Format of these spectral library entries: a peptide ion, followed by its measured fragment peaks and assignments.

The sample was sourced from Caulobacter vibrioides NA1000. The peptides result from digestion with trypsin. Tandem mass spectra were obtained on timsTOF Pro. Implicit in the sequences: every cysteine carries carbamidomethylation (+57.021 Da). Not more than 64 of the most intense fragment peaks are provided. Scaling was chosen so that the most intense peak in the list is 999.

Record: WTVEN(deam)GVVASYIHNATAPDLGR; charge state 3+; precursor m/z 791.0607
m/z 270.13 (28) = b2-H2O
m/z 271.13 (30)
m/z 288.13 (46) = b2
m/z 345.23 (42) = y3
m/z 369.19 (85) = b3-H2O
m/z 370.18 (17)
m/z 371.19 (19)
m/z 387.20 (42) = b3
m/z 471.23 (23)
m/z 500.24 (22)
m/z 516.25 (41) = b4
m/z 526.27 (60) = y10++
m/z 557.31 (38) = y5
m/z 583.27 (20)
m/z 614.24 (52) = b5-NH3
m/z 628.34 (52) = y6
m/z 631.27 (45) = b5
m/z 642.29 (17)
m/z 671.27 (71) = b6-NH3
m/z 688.29 (27) = b6
m/z 695.69 (20)
m/z 707.86 (50) = y13++
m/z 729.39 (35) = y7
m/z 742.35 (20)
m/z 759.36 (34)
m/z 769.36 (32) = b7-H2O
m/z 770.33 (47) = b7-NH3
m/z 787.36 (39) = b7
m/z 800.42 (47)
m/z 858.42 (17)
m/z 869.41 (26) = b8-NH3
m/z 914.47 (69) = y9
m/z 957.48 (24) = b9
m/z 1014.49 (17)
m/z 1034.51 (18) = y10-NH3
m/z 1051.53 (50) = y10
m/z 1052.53 (66) = y10 isotope
m/z 1164.61 (58) = y11
m/z 1327.68 (18) = y12
m/z 1328.69 (18) = y12 isotope
m/z 1414.71 (124) = y13
m/z 1457.73 (48) = b13
m/z 1485.75 (182) = y14
m/z 1571.75 (74) = b14
m/z 1584.82 (408) = y15
m/z 1641.82 (24)
m/z 1642.79 (33) = b15
m/z 1683.89 (93) = y16
m/z 1740.91 (243) = y17
m/z 1855.93 (343) = y18
m/z 1966.96 (68) = y19-H2O
m/z 1984.97 (500) = y19
m/z 2030.01 (20)
m/z 2066.04 (26) = y20-H2O
m/z 2084.04 (821) = y20
m/z 2141.03 (48)
m/z 2166.05 (25)
m/z 2185.09 (238) = y21
m/z 2242.10 (19)
m/z 2336.16 (22)
m/z 2353.14 (310)
m/z 2362.11 (24)
m/z 2368.24 (27)
m/z 2371.17 (999) = parent
Confidence: very high, 99%

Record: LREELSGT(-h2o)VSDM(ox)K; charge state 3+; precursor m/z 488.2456
m/z 240.13 (59)
m/z 253.17 (66) = b2-NH3
m/z 260.12 (44)
m/z 274.18 (46)
m/z 294.15 (83) = y2
m/z 299.17 (235)
m/z 311.15 (47)
m/z 322.16 (48)
m/z 336.68 (96)
m/z 360.58 (59)
m/z 364.69 (145)
m/z 367.20 (45)
m/z 368.67 (60)
m/z 371.24 (131) = a3
m/z 396.19 (77)
m/z 399.23 (177) = b3
m/z 413.17 (41)
m/z 415.22 (43)
m/z 432.21 (357) = y4-CH4SO
m/z 441.72 (42)
m/z 456.27 (42)
m/z 457.21 (52)
m/z 459.27 (157)
m/z 461.27 (66)
m/z 461.76 (77)
m/z 469.65 (74)
m/z 471.27 (263)
m/z 478.20 (51) = y4-H2O
m/z 482.24 (47) = parent-H2O+++
m/z 485.75 (42)
m/z 496.21 (223) = y4
m/z 500.28 (267) = a4
m/z 519.28 (46)
m/z 525.23 (95)
m/z 528.28 (999) = b4
m/z 530.23 (74)
m/z 530.28 (152)
m/z 558.77 (56)
m/z 560.32 (60)
m/z 561.32 (74)
m/z 595.28 (260) = y5
m/z 613.37 (222) = a5
m/z 614.30 (165)
m/z 626.29 (43)
m/z 641.36 (457) = b5
m/z 671.33 (196) = y7-CH4SO
m/z 677.24 (51)
m/z 678.31 (53) = y6
m/z 698.38 (75)
m/z 700.40 (129) = a6
m/z 711.45 (139)
m/z 728.40 (277) = b6
m/z 735.33 (237) = y7
m/z 758.36 (69)
m/z 758.38 (79)
m/z 758.43 (46)
m/z 762.30 (94)
m/z 785.41 (93) = b7
m/z 802.44 (135)
m/z 822.37 (215) = y8
m/z 823.32 (45)
m/z 868.46 (47) = b8
m/z 939.53 (282)
m/z 1056.56 (51)
Confidence: high, 90%

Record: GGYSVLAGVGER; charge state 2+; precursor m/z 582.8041
m/z 233.09 (29)
m/z 272.17 (42)
m/z 273.17 (21)
m/z 283.14 (40)
m/z 283.18 (30)
m/z 300.15 (85)
m/z 311.13 (21)
m/z 315.13 (58)
m/z 320.12 (28)
m/z 332.16 (69)
m/z 344.15 (87)
m/z 344.16 (22)
m/z 346.18 (26)
m/z 347.13 (171) = b4-H2O
m/z 349.19 (40)
m/z 354.18 (30)
m/z 361.18 (72) = y3
m/z 365.15 (138) = b4
m/z 391.19 (26)
m/z 401.18 (47)
m/z 418.21 (61)
m/z 428.21 (21)
m/z 432.22 (25)
m/z 434.24 (48)
m/z 436.22 (49) = a5
m/z 446.20 (104) = b5-H2O
m/z 460.25 (81) = y4
m/z 464.22 (48) = b5
m/z 472.22 (29)
m/z 480.26 (31)
m/z 499.24 (35)
m/z 499.26 (58)
m/z 514.27 (24)
m/z 517.27 (615) = y5
m/z 528.28 (46)
m/z 566.28 (25)
m/z 573.80 (22) = parent-H2O++
m/z 576.32 (109)
m/z 577.29 (27)
m/z 588.31 (665) = y6
m/z 612.34 (27)
m/z 614.32 (23)
m/z 620.34 (29)
m/z 623.31 (53)
m/z 637.34 (42)
m/z 676.35 (26)
m/z 677.40 (26)
m/z 678.41 (38)
m/z 687.35 (33) = b8-H2O
m/z 701.39 (999) = y7
m/z 732.39 (24)
m/z 741.37 (37)
m/z 786.43 (26)
m/z 796.48 (22)
m/z 799.92 (48)
m/z 800.46 (263) = y8
m/z 813.45 (97)
m/z 867.42 (95)
m/z 869.49 (24) = y9-H2O
m/z 870.46 (21) = y9-NH3
m/z 887.49 (241) = y9
m/z 932.50 (36)
m/z 952.53 (22)
m/z 1117.57 (55)
Confidence: very high, 99%

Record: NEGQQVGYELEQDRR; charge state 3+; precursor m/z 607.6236
m/z 216.10 (18) = a2
m/z 226.08 (27) = b2-H2O
m/z 244.09 (48) = b2
m/z 297.12 (25)
m/z 301.11 (28) = b3
m/z 314.14 (26) = int(GQQ)
m/z 318.14 (18)
m/z 325.11 (25)
m/z 331.22 (80) = y2
m/z 395.12 (20)
m/z 408.15 (13)
m/z 412.14 (20) = b4-NH3
m/z 425.18 (20)
m/z 429.17 (29) = b4
m/z 473.24 (43) = y7++
m/z 496.24 (18)
m/z 505.17 (13)
m/z 523.18 (25)
m/z 540.20 (19) = b5-NH3
m/z 557.23 (18) = b5
m/z 557.27 (20) = y4-NH3
m/z 574.31 (18) = y4
m/z 584.59 (17)
m/z 590.60 (29)
m/z 609.27 (16)
m/z 624.30 (13) = y10-NH3++
m/z 686.32 (37) = y5-NH3
m/z 687.83 (53)
m/z 703.35 (18) = y5
m/z 751.86 (40)
m/z 799.41 (32) = y6-NH3
m/z 816.43 (13)
m/z 816.43 (36) = y6
m/z 850.39 (30)
m/z 928.45 (24) = y7-NH3
m/z 1090.51 (15)
m/z 1108.54 (57) = y8
m/z 1148.53 (33) = y9-NH3
m/z 1165.56 (602) = y9
m/z 1247.60 (23) = y10-NH3
m/z 1264.63 (372) = y10
m/z 1357.65 (20)
m/z 1374.66 (129)
m/z 1392.69 (338) = y11
m/z 1486.69 (39)
m/z 1502.73 (35) = y12-H2O
m/z 1503.73 (74) = y12-NH3
m/z 1520.75 (143) = y12
m/z 1542.72 (36)
m/z 1560.74 (98) = y13-NH3
m/z 1577.77 (999) = y13
m/z 1581.77 (13)
m/z 1669.68 (16)
m/z 1688.80 (40) = y14-H2O
m/z 1699.77 (46)
m/z 1706.81 (85) = y14
m/z 1716.79 (574)
m/z 1723.81 (16)
m/z 1725.78 (28)
m/z 1751.77 (30)
m/z 1767.79 (64)
m/z 1771.78 (17)
m/z 1785.80 (82)
m/z 1802.84 (29)
Confidence: very high, 99%

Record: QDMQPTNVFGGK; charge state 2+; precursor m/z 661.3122
m/z 226.08 (23) = b2-H2O
m/z 227.06 (19) = b2-NH3
m/z 244.09 (44) = b2
m/z 260.11 (12) = int(MQ)
m/z 261.15 (37) = y3
m/z 264.10 (17)
m/z 282.11 (46)
m/z 295.14 (19)
m/z 330.11 (18)
m/z 340.10 (30)
m/z 347.14 (13) = a3
m/z 357.12 (31) = b3-H2O
m/z 358.11 (127) = b3-NH3
m/z 374.15 (39)
m/z 375.13 (188) = b3
m/z 384.23 (19)
m/z 392.16 (51)
m/z 408.23 (197) = y4
m/z 412.22 (46) = int(PTNV)
m/z 424.18 (22)
m/z 438.16 (29)
m/z 457.19 (24)
m/z 458.17 (19)
m/z 474.20 (20)
m/z 485.18 (91) = b4-H2O
m/z 486.17 (77) = b4-NH3
m/z 503.19 (170) = b4
m/z 507.29 (44) = y5
m/z 523.25 (37)
m/z 531.29 (28)
m/z 542.27 (13)
m/z 559.28 (41) = int(PTNVF)
m/z 588.31 (12)
m/z 599.28 (19)
m/z 616.30 (13)
m/z 621.31 (12)
m/z 621.34 (59) = y6
m/z 622.33 (13)
m/z 652.31 (246) = parent-H2O++
m/z 656.31 (14)
m/z 722.39 (61) = y7
m/z 724.39 (20)
m/z 732.37 (14)
m/z 752.29 (16)
m/z 797.33 (29) = b7-H2O
m/z 801.41 (49)
m/z 801.43 (53) = y8-H2O
m/z 815.34 (13) = b7
m/z 818.40 (15)
m/z 819.44 (999) = y8
m/z 879.36 (24)
m/z 897.39 (25) = b8-NH3
m/z 913.45 (14)
m/z 929.47 (126)
m/z 929.48 (26) = y9-H2O
m/z 947.49 (71) = y9
m/z 1028.52 (12)
m/z 1043.47 (14) = b9-H2O
m/z 1061.51 (30) = y10-NH3
m/z 1078.53 (89) = y10
m/z 1260.53 (18)
m/z 1286.59 (68)
m/z 1303.61 (469)
m/z 1321.62 (131) = parent
Confidence: very high, 99%